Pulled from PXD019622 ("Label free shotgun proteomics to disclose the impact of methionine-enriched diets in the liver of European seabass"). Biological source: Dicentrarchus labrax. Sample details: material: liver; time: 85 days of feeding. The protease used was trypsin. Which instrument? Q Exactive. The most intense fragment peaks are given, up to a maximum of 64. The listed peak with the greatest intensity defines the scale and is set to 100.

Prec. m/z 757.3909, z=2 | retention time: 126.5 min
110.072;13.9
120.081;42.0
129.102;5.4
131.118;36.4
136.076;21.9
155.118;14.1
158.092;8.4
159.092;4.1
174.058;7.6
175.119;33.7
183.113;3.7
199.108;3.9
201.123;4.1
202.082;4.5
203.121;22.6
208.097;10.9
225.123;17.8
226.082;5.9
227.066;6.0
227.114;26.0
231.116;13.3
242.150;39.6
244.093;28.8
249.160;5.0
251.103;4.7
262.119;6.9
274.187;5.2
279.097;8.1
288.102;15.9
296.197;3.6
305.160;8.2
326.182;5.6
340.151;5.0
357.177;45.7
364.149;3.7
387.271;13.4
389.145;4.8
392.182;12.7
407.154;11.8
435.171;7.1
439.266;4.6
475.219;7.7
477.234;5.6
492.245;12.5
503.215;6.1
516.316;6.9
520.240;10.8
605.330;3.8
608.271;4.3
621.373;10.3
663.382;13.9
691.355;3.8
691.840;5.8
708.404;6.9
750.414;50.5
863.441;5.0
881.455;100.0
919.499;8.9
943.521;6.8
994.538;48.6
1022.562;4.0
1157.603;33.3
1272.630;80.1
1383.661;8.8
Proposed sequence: IQDYIMSFELVR
Conf.: high
Modified residues: none; Molecular formula: C69H108N16O20S; Error: +1.7 ppm; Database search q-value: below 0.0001; Precursor neutral mass: 1512.767 Da; Stretches of unproven order: I1-Q2
Explained peaks: 120.081 -> imm. F, 136.076 -> imm. Y, 158.092 -> y(1)-NH3, 175.119 -> y(1), 225.123 -> b(2)-NH3, 242.150 -> b(2), 244.093 -> int. QD, 251.103 -> int. DY-CO, 274.187 -> y(2), 279.097 -> int. DY, 340.151 -> b(3)-NH3, 357.177 -> b(3), 364.149 -> int. SFE, 387.271 -> y(3), 392.182 -> int. DYI, 407.154 -> int. QDY, 477.234 -> int. SFEL, 492.245 -> a(4), 503.215 -> b(4)-NH3, 516.316 -> y(4), 520.240 -> b(4), 663.382 -> y(5), 691.840 -> y(11)-H2O++, 750.414 -> y(6), 863.441 -> y(7)-H2O, 881.455 -> y(7), 994.538 -> y(8), 1157.603 -> y(9), 1272.630 -> y(10), 1383.661 -> y(11)-NH3